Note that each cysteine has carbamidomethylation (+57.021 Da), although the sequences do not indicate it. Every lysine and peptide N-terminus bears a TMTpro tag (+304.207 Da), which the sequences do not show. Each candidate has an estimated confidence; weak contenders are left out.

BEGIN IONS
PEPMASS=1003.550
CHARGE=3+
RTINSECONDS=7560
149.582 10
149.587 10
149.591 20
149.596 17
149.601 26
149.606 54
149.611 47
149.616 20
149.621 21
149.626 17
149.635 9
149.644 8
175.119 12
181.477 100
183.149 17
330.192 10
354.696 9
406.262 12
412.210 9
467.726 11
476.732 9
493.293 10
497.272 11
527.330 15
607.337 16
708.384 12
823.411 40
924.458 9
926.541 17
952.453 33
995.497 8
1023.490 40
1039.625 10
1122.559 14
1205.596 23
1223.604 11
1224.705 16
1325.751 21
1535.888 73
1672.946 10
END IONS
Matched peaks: 175.119 is y1 | 406.262 is b1 | 493.293 is b2 | 497.272 is internal-PITGQ | 527.330 is y5 | 607.337 is b3 | 708.384 is b4 | 823.411 is b5 | 924.458 is a6 | 926.541 is y9 | 952.453 is b6 | 995.497 is a7 | 1023.490 is b7 | 1039.625 is y10 | 1122.559 is b8 | 1205.596 is b9-H2O | 1223.604 is b9 | 1224.705 is y12 | 1325.751 is y13 | 1535.888 is y15 | 1672.946 is y16
Call: TSNTDEAVTIHPITGQISVVNPAALR - 0.99
PTMs: only the fixed ones; Theoretical neutral mass: 3007.6263 Da; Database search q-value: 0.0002; From protein: Protocadherin Fat 2 (Fat2, Q5F226); Location: 1909-1934

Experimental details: Species in the dataset: Homo sapiens and Mus musculus. Sample conditions: run type: fraction series; material: hippocampus; tmt channels: wild type and Crbn knockout mice (4 each); fraction: 10. Digested with trypsin. Peptides were fragmented with HCD and the spectra were recorded on Orbitrap Eclipse.